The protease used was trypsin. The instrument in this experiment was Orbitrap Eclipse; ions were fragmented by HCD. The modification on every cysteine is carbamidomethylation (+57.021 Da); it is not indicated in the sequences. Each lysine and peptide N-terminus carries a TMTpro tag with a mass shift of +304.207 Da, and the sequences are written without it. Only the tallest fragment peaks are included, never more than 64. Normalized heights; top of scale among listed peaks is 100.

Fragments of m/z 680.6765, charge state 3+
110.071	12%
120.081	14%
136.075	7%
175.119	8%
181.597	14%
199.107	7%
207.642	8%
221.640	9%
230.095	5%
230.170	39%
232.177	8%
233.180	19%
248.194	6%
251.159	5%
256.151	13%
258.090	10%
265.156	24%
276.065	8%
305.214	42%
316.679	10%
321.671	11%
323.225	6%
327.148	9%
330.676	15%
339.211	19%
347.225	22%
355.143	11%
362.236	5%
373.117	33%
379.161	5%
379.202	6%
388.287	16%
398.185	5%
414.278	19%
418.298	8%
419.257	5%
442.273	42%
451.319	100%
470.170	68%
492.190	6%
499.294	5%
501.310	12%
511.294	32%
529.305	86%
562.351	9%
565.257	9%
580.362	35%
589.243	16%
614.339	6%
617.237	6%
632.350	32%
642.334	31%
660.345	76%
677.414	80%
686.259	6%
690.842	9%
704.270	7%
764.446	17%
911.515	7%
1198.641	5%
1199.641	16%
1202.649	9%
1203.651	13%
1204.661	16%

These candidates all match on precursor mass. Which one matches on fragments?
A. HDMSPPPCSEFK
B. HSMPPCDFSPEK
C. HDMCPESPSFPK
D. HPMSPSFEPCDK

Final answer: B, HSMPPCDFSPEK.

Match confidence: confident, 99%
Explained peaks: 451.319 = y(1) | 580.362 = y(2) | 677.414 = y(3) | 339.211 = y(3)²⁺ | 764.446 = y(4) | 911.515 = y(5) | 690.842 = y(9)²⁺ | 442.273 = b(1) | 221.640 = b(1)²⁺ | 529.305 = b(2) | 265.156 = b(2)²⁺ | 660.345 = b(3) | 330.676 = b(3)²⁺ | 379.202 = b(4)²⁺ | 565.257 = b(7)²⁺ | 562.351 = y(2)-H2O | 511.294 = b(2)-H2O | 256.151 = b(2)-H2O²⁺ | 642.334 = b(3)-H2O | 321.671 = b(3)-H2O²⁺ | 414.278 = a(1) | 501.310 = a(2) | 632.350 = a(3) | 230.095 = int. PC-CO | 258.090 = int. PC | 276.065 = int. CD | 355.143 = int. PPC | 373.117 = int. PCD | 470.170 = int. PPCD | 617.237 = int. PPCDF | 704.270 = int. PPCDFS | 110.071 = immonium H | 120.081 = immonium F | 305.214 = tag ion